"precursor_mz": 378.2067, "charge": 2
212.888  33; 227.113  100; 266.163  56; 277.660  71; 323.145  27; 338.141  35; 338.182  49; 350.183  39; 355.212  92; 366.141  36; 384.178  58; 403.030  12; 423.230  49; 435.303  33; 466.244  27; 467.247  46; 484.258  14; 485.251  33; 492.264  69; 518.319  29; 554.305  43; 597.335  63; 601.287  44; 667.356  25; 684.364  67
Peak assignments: 355.212 is y3 +AHK | 484.258 is y4 +E | 597.335 is y5 +L | 684.364 is y6 +S | 266.163 is y2-H2O | 338.182 is y3-NH3 | 466.244 is y4-H2O
Sequence: ASLEAHK
Confidence: secure, 99%
Mods: none
Calculated mass: 754.3974 Da
Error: +2.0 ppm
Protein: Ribonuclease R (rnr, A0A0H3CAS2)
Observed mass: 754.399 Da

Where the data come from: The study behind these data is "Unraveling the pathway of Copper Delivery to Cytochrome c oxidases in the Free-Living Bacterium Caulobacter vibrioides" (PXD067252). The sample was sourced from Caulobacter vibrioides NA1000. Cleavage enzyme: trypsin. For these measurements the instrument was timsTOF Pro.